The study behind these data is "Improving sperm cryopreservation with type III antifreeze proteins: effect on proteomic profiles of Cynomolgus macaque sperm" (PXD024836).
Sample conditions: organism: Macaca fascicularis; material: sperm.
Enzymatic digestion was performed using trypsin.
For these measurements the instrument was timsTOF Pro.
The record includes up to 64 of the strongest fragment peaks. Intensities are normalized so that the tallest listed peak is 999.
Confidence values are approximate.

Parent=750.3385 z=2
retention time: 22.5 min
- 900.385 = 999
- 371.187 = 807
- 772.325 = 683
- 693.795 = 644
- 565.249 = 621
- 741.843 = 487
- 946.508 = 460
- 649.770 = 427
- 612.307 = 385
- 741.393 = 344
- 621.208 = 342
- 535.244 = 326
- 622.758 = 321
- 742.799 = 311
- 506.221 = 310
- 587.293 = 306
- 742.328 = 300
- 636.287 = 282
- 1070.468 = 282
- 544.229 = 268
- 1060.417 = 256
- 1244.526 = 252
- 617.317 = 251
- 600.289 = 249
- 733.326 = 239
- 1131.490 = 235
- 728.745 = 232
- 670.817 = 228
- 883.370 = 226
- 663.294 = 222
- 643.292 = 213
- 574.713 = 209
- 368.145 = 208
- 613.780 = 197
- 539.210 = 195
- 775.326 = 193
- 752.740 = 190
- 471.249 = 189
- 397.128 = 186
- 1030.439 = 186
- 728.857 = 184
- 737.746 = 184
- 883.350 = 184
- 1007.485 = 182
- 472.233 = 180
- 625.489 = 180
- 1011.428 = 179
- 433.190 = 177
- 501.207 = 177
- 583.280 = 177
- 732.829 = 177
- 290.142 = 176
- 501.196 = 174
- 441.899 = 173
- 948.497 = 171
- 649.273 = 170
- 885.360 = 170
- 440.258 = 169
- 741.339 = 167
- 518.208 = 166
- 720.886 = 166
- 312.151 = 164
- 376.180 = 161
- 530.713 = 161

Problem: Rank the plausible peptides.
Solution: LAADTQQC(cam)GDGVHK
ID confidence: 0.99
Other contenders: none close

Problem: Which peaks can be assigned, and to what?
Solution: y8 900.39; b4 371.19; y7 772.33; y13²⁺ 693.80; y10²⁺ 565.25; y12-NH3²⁺ 649.77; y6 612.31; y11²⁺ 622.76; b10 1060.42; y11 1244.53; b6 600.29; y8-NH3 883.37; b5 472.23; y9-NH3 1011.43; y12-H2O²⁺ 649.27; y4 440.26; precursor-H2O²⁺ 741.34

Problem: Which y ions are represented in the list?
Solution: y4, y6, y7, y8, y10, y11 and y13.

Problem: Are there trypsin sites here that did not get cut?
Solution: Missed sites: 0.

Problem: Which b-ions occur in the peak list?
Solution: b4, b5, b6 and b10.